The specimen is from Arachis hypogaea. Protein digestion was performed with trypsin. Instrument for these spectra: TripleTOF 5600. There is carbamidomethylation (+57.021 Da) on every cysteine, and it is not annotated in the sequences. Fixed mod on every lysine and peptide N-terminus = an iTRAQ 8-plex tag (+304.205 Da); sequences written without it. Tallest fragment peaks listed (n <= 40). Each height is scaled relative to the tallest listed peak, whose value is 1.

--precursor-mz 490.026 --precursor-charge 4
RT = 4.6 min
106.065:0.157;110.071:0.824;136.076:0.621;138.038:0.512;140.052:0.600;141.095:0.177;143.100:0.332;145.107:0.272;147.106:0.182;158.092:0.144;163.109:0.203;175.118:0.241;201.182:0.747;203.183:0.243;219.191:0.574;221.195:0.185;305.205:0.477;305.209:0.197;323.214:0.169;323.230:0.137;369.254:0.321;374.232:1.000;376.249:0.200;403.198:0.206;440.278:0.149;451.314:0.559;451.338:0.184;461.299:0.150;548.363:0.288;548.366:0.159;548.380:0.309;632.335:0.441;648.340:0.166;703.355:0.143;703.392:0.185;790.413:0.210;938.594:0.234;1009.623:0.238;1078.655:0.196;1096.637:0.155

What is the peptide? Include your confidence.
KNSASASASEQLR
Confidence: 0.99

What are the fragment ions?
632.335 [y5] | 369.254 [b1^2+] | 175.118 [y1] | 1009.623 [b4] | 938.594 [b3] | 790.413 [y7] | 305.209 [intact tag] | 1078.655 [b5-H2O] | 1096.637 [b5] | 158.092 [y1-NH3]